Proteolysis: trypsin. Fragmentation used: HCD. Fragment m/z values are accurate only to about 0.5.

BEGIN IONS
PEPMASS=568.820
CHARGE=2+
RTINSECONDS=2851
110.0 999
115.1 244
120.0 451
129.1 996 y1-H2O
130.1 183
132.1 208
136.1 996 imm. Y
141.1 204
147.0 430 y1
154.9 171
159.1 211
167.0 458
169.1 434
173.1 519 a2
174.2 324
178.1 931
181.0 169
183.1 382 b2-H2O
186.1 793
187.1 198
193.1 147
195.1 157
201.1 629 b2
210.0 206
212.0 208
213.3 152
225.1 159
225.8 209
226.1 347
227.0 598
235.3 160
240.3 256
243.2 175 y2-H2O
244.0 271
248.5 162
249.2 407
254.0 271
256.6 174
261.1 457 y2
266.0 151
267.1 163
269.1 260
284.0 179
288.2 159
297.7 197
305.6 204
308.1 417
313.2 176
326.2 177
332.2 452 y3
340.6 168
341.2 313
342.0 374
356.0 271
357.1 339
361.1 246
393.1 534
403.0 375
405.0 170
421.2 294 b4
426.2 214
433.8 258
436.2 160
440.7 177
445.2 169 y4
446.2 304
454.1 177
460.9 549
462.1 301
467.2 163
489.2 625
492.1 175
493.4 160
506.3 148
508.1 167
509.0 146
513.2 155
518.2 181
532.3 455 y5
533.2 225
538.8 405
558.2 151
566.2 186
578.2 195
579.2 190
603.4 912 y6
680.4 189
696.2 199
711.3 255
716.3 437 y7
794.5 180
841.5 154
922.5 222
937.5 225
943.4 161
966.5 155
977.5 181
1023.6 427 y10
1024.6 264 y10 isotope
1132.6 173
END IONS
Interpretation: ISGYIASLANK (confidence 99%)
Modified residues: none | Formula: C51H85N13O16 | Calculated mass: 1135.6237 Da | Backbone bonds with an ion: 9 of 10 | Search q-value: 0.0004 | Residues the ladder does not order: G3-Y4